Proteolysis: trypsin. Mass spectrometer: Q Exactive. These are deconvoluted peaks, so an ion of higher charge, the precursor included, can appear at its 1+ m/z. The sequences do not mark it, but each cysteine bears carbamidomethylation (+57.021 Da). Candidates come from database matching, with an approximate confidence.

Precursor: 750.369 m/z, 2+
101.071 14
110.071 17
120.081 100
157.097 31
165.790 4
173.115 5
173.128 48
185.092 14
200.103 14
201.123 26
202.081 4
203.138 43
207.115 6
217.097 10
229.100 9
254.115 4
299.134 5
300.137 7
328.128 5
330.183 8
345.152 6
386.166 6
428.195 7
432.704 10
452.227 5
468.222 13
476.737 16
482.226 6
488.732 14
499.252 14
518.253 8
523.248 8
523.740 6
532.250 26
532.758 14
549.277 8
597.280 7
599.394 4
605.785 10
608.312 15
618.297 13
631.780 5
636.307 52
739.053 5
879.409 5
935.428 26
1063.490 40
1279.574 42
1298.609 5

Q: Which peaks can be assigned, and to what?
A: [(101.07, "imm. Q"), (110.07, "imm. H"), (120.08, "imm. F"), (157.10, "a(2)"), (173.13, "internal SI-CO"), (185.09, "b(2)"), (200.10, "internal AQ"), (201.12, "internal SI"), (202.08, "internal SN"), (203.14, "y(2)"), (229.10, "internal PM"), (254.12, "b(3)-H2O"), (299.13, "internal PSN"), (300.14, "internal PMA"), (386.17, "b(4)"), (428.20, "internal PMAQ"), (432.70, "b(8)++"), (452.23, "internal SNLH"), (468.22, "b(9)++"), (482.23, "b(5)-NH3"), (499.25, "b(5)"), (523.25, "b(10)-H2O++"), (523.74, "b(10)-NH3++"), (532.25, "b(10)++"), (549.28, "y(10)-NH3++"), (605.79, "b(11)++"), (608.31, "a(6)"), (618.30, "b(6)-H2O"), (636.31, "b(6)"), (935.43, "b(9)"), (1063.49, "b(10)"), (1279.57, "b(12)-H2O"), (1298.61, "y(12)-NH3")]

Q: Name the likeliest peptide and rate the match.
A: SPSNLHPMAQFSIA (high, 99%)

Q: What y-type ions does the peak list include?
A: y2.

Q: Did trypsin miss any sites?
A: Missed sites: 0.

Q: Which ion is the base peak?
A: m/z 120.081: imm. F, the immonium ion of phenylalanine.